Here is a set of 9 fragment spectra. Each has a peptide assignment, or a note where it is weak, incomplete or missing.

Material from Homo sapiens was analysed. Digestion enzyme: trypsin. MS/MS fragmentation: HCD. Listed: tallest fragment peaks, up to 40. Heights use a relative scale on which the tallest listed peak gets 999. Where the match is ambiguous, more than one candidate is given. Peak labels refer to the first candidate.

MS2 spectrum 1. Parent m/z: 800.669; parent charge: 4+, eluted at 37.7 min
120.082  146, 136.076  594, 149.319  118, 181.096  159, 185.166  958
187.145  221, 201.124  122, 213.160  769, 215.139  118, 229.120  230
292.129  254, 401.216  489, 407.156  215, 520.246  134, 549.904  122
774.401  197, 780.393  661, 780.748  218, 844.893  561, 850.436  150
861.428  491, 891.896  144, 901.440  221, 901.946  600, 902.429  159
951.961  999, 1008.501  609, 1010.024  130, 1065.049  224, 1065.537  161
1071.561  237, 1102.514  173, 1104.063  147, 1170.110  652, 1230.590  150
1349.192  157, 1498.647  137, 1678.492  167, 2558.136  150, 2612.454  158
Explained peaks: 401.216 y3 +PER, 850.436 y7, 1102.514 y9 +HN(+0.98), 1230.590 y10 +Q, 844.893 y14^2, 901.440 y15^2 +I, 951.961 y16^2 +T, 1008.501 y17^2 +L, 1065.049 y18^2 +I, 1170.110 y20^2 +PL, 213.160 b2 +IV, 861.428 b7, 1071.561 b9 +PL, 185.166 a2, 187.145 internal LT-CO, 201.124 internal SI, 215.139 internal LT, 229.120 internal DL, 292.129 internal YQ, 407.156 internal YQD, 120.082 immonium F, 136.076 immonium Y
Candidate: IVYQDLEPLILTIEESIQHN(+0.98)SSFKPER, probability 85%; else IVYQDLEPLILTIEESIQ(+0.98)HNSSFKPER, probability 5%
Explained intensity: 70%
Protein's organism: Homo sapiens
Measured neutral mass: 3198.647 Da
Order not fixed by the main ion series: I1-V2, Y3-E7, P8-L9, E14-I17, H19-N20, S21-K24, P25-R27

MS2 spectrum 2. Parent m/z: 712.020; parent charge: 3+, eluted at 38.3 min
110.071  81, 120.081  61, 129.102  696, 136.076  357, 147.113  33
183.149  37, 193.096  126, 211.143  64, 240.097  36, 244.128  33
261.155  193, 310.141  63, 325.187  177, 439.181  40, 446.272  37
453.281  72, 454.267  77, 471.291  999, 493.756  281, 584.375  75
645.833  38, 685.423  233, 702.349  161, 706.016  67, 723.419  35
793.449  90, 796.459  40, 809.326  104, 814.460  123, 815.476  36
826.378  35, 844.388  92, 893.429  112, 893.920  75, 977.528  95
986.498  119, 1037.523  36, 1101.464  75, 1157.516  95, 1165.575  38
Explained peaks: 147.113 y1 +K, 261.155 y2 +N, 471.291 y4 +PL, 584.375 y5 +I, 685.423 y6 +T, 814.460 y7 +Q(+0.98), 977.528 y8 +Y, 645.833 y11^2 +PSE, 893.429 y16^2, 844.388 b8, 1157.516 b11 +PSE, 129.102 y1-H2O, 244.128 y2-NH3, 453.281 y4-H2O, 454.267 y4-NH3, 796.459 y7-H2O, 826.378 b8-H2O, 193.096 a2, 706.016 precursor-H2O^3, 183.149 internal IP-CO, 211.143 internal IP, 310.141 internal PPD, 325.187 internal PLN, 439.181 internal PPDE, 136.076 immonium Y
Candidate: GYKPPDEGPSEYQ(+0.98)TIPLNK, probability 99%
Explained intensity: 76%
Protein's organism: Homo sapiens
Measured neutral mass: 2133.038 Da
Order not fixed by the main ion series: G1-K3, P4-G8, P9-E11, P16-L17

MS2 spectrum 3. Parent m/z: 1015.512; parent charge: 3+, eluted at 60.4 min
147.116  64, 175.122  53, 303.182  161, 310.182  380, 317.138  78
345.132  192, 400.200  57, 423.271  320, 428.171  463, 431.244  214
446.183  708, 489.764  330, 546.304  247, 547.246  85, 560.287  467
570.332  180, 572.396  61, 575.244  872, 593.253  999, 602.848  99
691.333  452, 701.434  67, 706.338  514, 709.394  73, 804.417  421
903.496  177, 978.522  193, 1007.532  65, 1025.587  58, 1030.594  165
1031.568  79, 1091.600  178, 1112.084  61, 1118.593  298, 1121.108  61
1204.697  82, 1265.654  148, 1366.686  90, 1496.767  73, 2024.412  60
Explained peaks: 175.122 y1 +R, 303.182 y2 +Q, 431.244 y3 +Q, 560.287 y4 +E, 691.333 y5 +M, 804.417 y6 +L, 903.496 y7 +V, 1118.593 y9 +SQ, 1265.654 y10 +F, 1366.686 y11 +T, 400.200 b3 +ERN, 978.522 b9, 489.764 b9^2, 1091.600 b10 +L, 546.304 b10^2, 1204.697 b11 +L, 602.848 b11^2, 709.394 b14-H2O^2, 1112.084 b21-NH3^2
Candidate: ERNPPLAEALLSGSLETFSQVLMEQQR selected as M+1, probability 90%
Explained intensity: 41%
Protein's organism: Homo sapiens
Measured neutral mass: 3043.514 Da (M+1 peak)
Order not fixed by the main ion series: E1-N3, P4-A9, S12-E16, S19-Q20

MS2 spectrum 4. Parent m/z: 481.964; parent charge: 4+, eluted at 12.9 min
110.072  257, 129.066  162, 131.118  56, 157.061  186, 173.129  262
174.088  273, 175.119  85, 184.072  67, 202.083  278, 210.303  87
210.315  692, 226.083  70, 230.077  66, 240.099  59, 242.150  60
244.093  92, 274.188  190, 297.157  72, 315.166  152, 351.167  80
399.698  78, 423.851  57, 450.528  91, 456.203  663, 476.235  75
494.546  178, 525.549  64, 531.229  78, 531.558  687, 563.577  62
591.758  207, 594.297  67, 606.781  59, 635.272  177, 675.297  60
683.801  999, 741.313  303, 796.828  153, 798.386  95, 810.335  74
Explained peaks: 175.119 y1 +R, 274.188 y2 +V, 798.386 y7, 399.698 y7^2, 591.758 y10^2 +SC(+57.02)H, 635.272 y11^2 +S, 423.851 y11^3, 683.801 y12^2 +P, 456.203 y12^3, 741.313 y13^2 +D, 494.546 y13^3, 202.083 b2 +NS, 315.166 b3 +L, 796.828 y14-NH3^2, 184.072 b2-H2O, 297.157 b3-H2O, 174.088 a2, 242.150 internal LQ, 244.093 internal QD, 110.072 immonium H
Candidate: NSLQDPSSC(+57.02)HGSNHEVR selected as M+1, probability 75%; else NSLQ(+0.98)DPSSC(+57.02)HGSNHEVR, probability 10%
Protein's organism: Homo sapiens
Measured neutral mass: 1923.827 Da (M+1 peak)

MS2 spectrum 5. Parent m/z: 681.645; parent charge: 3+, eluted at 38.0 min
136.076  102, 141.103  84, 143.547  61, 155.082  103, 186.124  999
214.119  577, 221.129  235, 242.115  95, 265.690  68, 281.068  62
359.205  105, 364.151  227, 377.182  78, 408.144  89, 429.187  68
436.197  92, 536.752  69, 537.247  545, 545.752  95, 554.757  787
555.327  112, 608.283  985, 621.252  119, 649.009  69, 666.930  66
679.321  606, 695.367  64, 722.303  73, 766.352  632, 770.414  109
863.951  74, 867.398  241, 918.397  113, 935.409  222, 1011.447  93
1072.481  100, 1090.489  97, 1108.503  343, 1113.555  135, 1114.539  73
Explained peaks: 436.197 y3 +C(+57.02)TR, 537.247 y4 +T, 608.283 y5 +A, 679.321 y6 +A, 766.352 y7 +S, 867.398 y8 +T, 1011.447 y10 +GS, 1108.503 y11 +P, 554.757 y11^2, 214.119 b2 +NV, 377.182 b3 +Y, 621.252 b5 +DE, 935.409 b9, 1090.489 y11-H2O, 545.752 y11-H2O^2, 918.397 b9-NH3, 186.124 a2, 155.082 internal PG, 242.115 internal GSP, 408.144 internal YDE, 136.076 immonium Y
Candidate: NVYDELGGSPGSTSAATC(+57.02)TR, probability 99%
Explained intensity: 79%
Protein's organism: Homo sapiens
Measured neutral mass: 2041.913 Da
Order not fixed by the main ion series: N1-V2, D4-E5, L6-S9, G11-S12, C18-R20

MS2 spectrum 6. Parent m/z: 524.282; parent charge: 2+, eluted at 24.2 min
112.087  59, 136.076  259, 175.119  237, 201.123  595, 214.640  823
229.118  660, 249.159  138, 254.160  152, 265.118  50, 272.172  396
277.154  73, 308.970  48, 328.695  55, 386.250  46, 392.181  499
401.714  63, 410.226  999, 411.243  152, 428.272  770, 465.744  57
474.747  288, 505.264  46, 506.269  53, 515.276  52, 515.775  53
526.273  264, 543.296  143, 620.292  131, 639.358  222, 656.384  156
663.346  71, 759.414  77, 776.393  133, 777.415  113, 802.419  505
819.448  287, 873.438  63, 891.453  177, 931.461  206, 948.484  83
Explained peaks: 175.119 y1 +R, 272.172 y2 +P, 428.272 y3 +R, 543.296 y4 +D, 656.384 y5 +I, 328.695 y5^2, 819.448 y6 +Y, 410.226 y6^2, 948.484 y7 +E, 474.747 y7^2, 229.118 b2 +VE, 392.181 b3 +Y, 505.264 b4 +I, 620.292 b5 +D, 776.393 b6 +R, 873.438 b7 +P, 254.160 y2-H2O, 411.243 y3-NH3, 526.273 y4-NH3, 639.358 y5-NH3, 802.419 y6-NH3, 401.714 y6-NH3^2, 931.461 y7-NH3, 465.744 y7-H2O^2, 201.123 a2, 515.276 precursor-H2O^2, 249.159 internal YI-CO, 277.154 internal YI, 112.087 immonium R-NH3, 136.076 immonium Y, 515.775 precursor-H2O^2 M+1
Candidate: VEYIDRPR, probability 99%
Explained intensity: 84%
Protein's organism: Homo sapiens
Measured neutral mass: 1046.549 Da
Order not fixed by the main ion series: none

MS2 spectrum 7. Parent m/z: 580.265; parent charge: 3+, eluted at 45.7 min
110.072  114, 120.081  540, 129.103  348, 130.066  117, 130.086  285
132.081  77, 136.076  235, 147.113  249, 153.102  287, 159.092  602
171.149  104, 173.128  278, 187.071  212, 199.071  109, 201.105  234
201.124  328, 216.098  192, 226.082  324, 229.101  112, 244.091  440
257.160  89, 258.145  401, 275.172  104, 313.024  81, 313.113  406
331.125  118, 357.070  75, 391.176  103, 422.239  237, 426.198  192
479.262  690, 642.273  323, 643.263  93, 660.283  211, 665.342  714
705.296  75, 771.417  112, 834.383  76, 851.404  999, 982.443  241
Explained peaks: 147.113 y1 +K, 275.172 y2 +Q, 422.239 y3 +F, 479.262 y4 +G, 665.342 y5 +W, 851.404 y7 +GE, 982.443 y8 +M, 244.091 b2 +NE, 331.125 b3 +S, 660.283 b6 +LES, 129.103 y1-H2O, 130.086 y1-NH3, 257.160 y2-H2O, 258.145 y2-NH3, 834.383 y7-NH3, 226.082 b2-H2O, 313.113 b3-H2O, 642.273 b6-H2O, 643.263 b6-NH3, 216.098 a2, 173.128 internal SL-CO, 187.071 internal GE, 201.105 internal PM-CO, 201.124 internal SL, 229.101 internal PM, 391.176 internal WGF, 120.081 immonium F, 159.092 immonium W
Candidate: NESLESPMGEWGFQK, probability 99%
Explained intensity: 85%
Protein's organism: Homo sapiens
Measured neutral mass: 1737.773 Da
Order not fixed by the main ion series: N1-E2, L4-S6, G9-E10

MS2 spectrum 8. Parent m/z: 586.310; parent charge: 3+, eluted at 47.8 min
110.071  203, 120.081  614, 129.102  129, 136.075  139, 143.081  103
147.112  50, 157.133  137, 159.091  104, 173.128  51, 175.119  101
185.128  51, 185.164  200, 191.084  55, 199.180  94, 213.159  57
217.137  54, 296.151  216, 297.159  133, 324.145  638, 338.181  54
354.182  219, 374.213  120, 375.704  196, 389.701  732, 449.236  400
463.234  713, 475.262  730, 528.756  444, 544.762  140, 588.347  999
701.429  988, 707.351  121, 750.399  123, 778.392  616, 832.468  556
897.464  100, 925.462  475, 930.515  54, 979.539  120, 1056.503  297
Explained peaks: 175.119 y1 +R, 374.213 y3 +QA, 475.262 y4 +T, 588.347 y5 +L, 701.429 y6 +L, 832.468 y7 +M, 979.539 y8 +F, 297.159 b5^2, 707.351 b6 +N, 354.182 b6^2, 778.392 b7 +A, 389.701 b7^2, 925.462 b8 +F, 463.234 b8^2, 1056.503 b9 +M, 528.756 b9^2, 750.399 a7, 897.464 a8, 110.071 immonium H, 120.081 immonium F
Candidate: HLRADNAFMLLTQAR, probability 90%
Explained intensity: 74%
Protein's organism: Homo sapiens
Measured neutral mass: 1755.908 Da
Order not fixed by the main ion series: H1-D5, Q13-A14

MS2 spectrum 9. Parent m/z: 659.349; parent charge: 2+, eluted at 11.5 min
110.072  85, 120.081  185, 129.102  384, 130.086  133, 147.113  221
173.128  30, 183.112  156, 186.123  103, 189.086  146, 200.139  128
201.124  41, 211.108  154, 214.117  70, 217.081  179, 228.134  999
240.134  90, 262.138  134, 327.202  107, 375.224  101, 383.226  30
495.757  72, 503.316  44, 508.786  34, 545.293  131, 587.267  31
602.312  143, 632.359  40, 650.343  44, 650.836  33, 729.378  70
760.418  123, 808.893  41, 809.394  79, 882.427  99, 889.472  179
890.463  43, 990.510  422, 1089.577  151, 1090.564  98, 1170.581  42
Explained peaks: 147.113 y1 +K, 262.138 y2 +D, 375.224 y3 +I, 503.316 y4 +K, 632.359 y5 +E, 760.418 y6 +Q, 990.510 y8 +TE, 495.757 y8^2, 1089.577 y9 +V, 545.293 y9^2, 602.312 y10^2 +N, 228.134 b2 +LN, 327.202 b3 +V, 129.102 y1-H2O, 130.086 y1-NH3, 211.108 b2-NH3, 200.139 a2, 650.343 precursor-NH3^2, 173.128 internal VT-CO, 183.112 internal VT-H2O, 186.123 internal NV-CO, 201.124 internal VT, 214.117 internal NV
Candidate: LNVTEQEKIDK selected as M+1, probability 90%
Explained intensity: 73%
Protein's organism: Homo sapiens
Measured neutral mass: 1316.683 Da (M+1 peak)
Order not fixed by the main ion series: T4-E5